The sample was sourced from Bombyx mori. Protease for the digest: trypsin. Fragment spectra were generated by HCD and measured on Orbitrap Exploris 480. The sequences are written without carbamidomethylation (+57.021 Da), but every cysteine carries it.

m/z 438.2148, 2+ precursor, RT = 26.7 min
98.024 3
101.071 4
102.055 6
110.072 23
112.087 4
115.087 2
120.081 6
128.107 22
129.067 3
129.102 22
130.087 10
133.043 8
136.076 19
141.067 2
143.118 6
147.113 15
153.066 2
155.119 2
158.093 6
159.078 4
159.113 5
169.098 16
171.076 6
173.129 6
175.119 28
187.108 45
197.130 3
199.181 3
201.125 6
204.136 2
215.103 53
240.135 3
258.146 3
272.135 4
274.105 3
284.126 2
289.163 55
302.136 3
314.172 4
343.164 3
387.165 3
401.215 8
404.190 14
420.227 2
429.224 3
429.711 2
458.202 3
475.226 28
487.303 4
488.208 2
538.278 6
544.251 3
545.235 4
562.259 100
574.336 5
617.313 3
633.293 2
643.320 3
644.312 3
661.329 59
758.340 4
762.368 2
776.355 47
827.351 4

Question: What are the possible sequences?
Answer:
1. VDVSADGGR	high

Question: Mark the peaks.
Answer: immonium R-NH3 = 112.087, internal SA-H2O = 141.067, y1-NH3 = 158.093, internal SA = 159.078, y1 = 175.119, a2 = 187.108, b2 = 215.103, internal VSA-H2O = 240.135, internal VSA = 258.146, y3-NH3 = 272.135, internal SAD = 274.105, internal DVS-H2O = 284.126, y3 = 289.163, internal DVS = 302.136, b3 = 314.172, y4-NH3 = 387.165, y4 = 404.190, y5-NH3 = 458.202, y5 = 475.226, y6-H2O = 544.251, y6-NH3 = 545.235, y6 = 562.259, y7-H2O = 643.320, y7 = 661.329, y8-H2O = 758.340, y8 = 776.355

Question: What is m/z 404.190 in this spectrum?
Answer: At m/z 404.190 the ion is y4, which denotes the last 4 residues (DGGR), charge 1+.